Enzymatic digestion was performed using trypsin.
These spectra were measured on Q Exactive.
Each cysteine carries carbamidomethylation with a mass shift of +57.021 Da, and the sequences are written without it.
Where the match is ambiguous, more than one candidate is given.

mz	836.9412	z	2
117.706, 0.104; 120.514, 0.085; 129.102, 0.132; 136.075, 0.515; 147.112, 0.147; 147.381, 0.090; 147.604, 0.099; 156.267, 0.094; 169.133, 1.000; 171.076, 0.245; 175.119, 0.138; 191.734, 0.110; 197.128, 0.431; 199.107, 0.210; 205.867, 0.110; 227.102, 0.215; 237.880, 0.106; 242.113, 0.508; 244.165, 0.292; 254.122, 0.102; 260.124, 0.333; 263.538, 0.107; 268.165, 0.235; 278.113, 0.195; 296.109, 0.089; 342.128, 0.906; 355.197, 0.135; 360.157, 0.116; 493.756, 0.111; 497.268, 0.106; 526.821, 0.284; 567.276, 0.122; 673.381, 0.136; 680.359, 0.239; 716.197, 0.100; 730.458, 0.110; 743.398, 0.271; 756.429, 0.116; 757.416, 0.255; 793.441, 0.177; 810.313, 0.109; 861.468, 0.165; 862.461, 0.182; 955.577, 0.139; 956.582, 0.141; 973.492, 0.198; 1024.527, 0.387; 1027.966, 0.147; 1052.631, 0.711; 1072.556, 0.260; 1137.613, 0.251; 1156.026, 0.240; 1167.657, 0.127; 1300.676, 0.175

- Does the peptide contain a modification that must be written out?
  None to report.

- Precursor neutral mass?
  Computed: 1671.868 Da. Method: (m/z − 1.00728) × 2.

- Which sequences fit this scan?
  STALYIYTSGTTGLPK - 99%

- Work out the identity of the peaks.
  y1-H2O (129.102), Imm-Y (136.075), y1 (147.112), b2-H2O (171.076), b3-H2O (242.113), y2 (244.165), b3 (260.124), GLP internal (268.165), b4-H2O (355.197), y7 (673.381), y8-NH3 (743.398), y9 (861.468), y10 (1024.527), y11 (1137.613), y12 (1300.676)

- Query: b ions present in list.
  b3.

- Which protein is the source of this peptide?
  long-chain-fatty-acid--CoA ligase (zgc:101540, A0A671VUI8), residues 223 to 238.